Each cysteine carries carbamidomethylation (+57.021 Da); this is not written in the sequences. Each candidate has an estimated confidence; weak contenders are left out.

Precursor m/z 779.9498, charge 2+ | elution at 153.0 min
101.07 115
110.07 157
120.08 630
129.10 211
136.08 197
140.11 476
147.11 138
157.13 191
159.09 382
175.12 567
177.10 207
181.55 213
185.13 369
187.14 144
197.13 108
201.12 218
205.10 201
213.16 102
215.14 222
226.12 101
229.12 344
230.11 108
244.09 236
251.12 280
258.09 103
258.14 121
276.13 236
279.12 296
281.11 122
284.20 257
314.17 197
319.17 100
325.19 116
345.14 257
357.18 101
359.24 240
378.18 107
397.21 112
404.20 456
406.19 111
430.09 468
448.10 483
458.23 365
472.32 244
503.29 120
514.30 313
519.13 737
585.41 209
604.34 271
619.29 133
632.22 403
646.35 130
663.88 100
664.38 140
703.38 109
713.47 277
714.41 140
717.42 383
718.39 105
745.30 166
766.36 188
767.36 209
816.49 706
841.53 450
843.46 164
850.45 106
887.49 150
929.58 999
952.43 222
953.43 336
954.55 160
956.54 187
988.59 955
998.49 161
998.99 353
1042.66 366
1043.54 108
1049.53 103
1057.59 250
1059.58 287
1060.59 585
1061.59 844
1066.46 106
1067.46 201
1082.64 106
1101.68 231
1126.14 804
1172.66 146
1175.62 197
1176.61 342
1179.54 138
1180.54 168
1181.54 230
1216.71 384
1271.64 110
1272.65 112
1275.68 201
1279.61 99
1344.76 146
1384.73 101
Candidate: ITQDIFQQLLK[Propionyl]R - 90%
Modifications: propionylation on K11
Share of listed intensity explained: 25%
Bond coverage: 10 of 11
Protein's organism: Homo sapiens
Precursor neutral mass: 1557.885 Da
Peak labels:
ion	m/z
immonium Q	101.07
immonium F	120.08
y1	175.12
a2	187.14
b2-18	197.13
b2	215.14
b3-18	325.19
int TQD	345.14
int QDI	357.18
y2	359.24
int FQQ	404.20
b4	458.23
y3	472.32
y4	585.41
y10-18(2+)	663.88
y10-18(2+) isotope	664.38
y5	713.47
y6	841.53
y7	988.59
y8	1101.68
y9	1216.71
y10	1344.76

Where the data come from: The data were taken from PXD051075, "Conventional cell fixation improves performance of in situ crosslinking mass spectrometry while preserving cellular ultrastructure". The study's record names Escherichia coli and Homo sapiens. Recorded for this sample: strain: A549; material: cells; treatment: 4% formaldehyde fixation; dose: 1 mM labeling reagent; time: 30 min labeling; medium: Ham's F-12K with 10% FBS. Enzyme used for proteolysis: trypsin. Acquisition: HCD on Orbitrap Eclipse.